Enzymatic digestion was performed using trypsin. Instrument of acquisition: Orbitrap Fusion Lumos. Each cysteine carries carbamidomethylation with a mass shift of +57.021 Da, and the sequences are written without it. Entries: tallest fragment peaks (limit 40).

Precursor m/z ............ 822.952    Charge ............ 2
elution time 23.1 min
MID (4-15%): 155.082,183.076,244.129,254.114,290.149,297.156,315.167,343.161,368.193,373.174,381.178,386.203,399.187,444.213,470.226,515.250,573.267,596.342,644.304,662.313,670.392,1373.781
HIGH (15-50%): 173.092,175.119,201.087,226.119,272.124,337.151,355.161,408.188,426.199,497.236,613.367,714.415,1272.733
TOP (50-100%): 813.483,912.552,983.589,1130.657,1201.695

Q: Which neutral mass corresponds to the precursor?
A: In daltons, 1643.889, from (m/z − 1.00728) × 2.

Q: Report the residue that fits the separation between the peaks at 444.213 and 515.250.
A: The peaks are 71.037 apart, matching alanine (A) with residue mass 71.037.

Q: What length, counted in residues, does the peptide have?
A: It has 16 residues.

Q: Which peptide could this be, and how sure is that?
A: EAATAAFAVVTPILDR
Confidence in the match: very high

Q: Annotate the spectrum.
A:
  175.119 y1
  290.149 y2
  613.367 y5
  714.415 y6
  813.483 y7
  912.552 y8
  983.589 y9
  1130.657 y10
  1201.695 y11
  1272.733 y12
  1373.781 y13
  201.087 b2
  272.124 b3
  373.174 b4
  444.213 b5
  515.250 b6
  662.313 b7
  386.203 y3-NH3
  596.342 y5-NH3
  183.076 b2-H2O
  254.114 b3-H2O
  355.161 b4-H2O
  426.199 b5-H2O
  497.236 b6-H2O
  644.304 b7-H2O
  173.092 a2
  244.129 a3
  315.167 internal AATA